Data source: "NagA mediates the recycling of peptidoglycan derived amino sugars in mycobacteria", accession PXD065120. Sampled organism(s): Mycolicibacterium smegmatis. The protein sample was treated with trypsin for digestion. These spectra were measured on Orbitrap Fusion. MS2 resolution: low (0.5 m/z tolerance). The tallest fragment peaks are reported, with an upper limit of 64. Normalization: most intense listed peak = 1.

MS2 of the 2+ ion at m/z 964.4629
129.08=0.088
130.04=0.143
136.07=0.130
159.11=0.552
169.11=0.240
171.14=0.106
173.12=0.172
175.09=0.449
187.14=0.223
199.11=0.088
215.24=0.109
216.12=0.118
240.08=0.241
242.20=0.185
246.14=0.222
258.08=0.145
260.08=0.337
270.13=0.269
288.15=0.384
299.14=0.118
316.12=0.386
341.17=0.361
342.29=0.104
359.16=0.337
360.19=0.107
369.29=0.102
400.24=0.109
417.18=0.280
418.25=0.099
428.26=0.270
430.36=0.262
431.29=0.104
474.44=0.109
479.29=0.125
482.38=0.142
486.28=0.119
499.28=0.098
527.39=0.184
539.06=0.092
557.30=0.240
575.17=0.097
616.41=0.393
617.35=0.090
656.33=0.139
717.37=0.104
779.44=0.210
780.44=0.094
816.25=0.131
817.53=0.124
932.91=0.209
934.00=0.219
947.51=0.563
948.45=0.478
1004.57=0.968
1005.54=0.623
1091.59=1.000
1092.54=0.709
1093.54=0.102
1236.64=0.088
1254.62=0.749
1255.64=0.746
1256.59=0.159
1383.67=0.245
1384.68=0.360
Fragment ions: immonium Y 136.07; b2-H2O 169.11; y1 175.09; b2 187.14; b3-H2O 240.08; y2 246.14; b3 258.08; b4-H2O or y3-H2O 341.17; b4 or y3 359.16; y4 430.36; y4 isotope 431.29; y9++ 474.44; b5-H2O 527.39; y6 616.41; y6 isotope 617.35; b6-H2O 656.33; y7 779.44; y7 isotope 780.44; y9 947.51; y10 1004.57; y10 isotope 1005.54; y11 1091.59; y11 isotope 1092.54; y12-H2O 1236.64; y12 1254.62; y12 isotope 1255.64; y13 1383.67
Best candidate: VSATWEYSGPAYGEAIAR
How sure: near certain
Alternative assignments: n/a
PTMs: none | Monoisotopic mass: 1926.9112 Da | Mass error: +0.0 ppm | Explained intensity: 58% | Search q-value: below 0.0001 | Protein: Trehalase (MSMEG_4535, A0R0W9) | Taxon: Mycolicibacterium smegmatis | Neutral mass: 1926.911 Da | Stretches of unproven order: V1-S2, T4-W5, P10-A11, G13-E14, A15-I16